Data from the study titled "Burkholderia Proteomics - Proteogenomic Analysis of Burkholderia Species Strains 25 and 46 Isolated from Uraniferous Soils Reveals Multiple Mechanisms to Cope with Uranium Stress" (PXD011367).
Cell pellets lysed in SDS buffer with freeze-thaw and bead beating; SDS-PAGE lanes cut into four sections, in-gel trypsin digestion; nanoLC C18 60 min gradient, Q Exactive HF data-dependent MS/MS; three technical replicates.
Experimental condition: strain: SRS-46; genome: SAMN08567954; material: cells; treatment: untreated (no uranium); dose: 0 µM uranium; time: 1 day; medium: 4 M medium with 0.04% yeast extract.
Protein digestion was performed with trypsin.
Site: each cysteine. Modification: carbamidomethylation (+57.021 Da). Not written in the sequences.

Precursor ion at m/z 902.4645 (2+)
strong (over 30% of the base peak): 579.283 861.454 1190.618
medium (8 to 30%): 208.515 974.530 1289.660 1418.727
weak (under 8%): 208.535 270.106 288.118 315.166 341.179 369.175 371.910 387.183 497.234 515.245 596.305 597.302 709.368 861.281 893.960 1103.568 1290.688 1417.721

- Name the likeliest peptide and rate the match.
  {"EASVQVSEIPGKPGSYR": "high, 99%"}

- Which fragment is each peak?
  - 270.106: b3-H2O
- 288.118: b3
- 369.175: b4-H2O
- 387.183: b4
- 497.234: b5-H2O
- 515.245: b5
- 579.283: y5
- 596.305: b6-H2O
- 709.368: y13++
- 861.454: y8
- 893.960: prec-NH3++
- 974.530: y9
- 1103.568: y10
- 1190.618: y11
- 1289.660: y12
- 1417.721: y13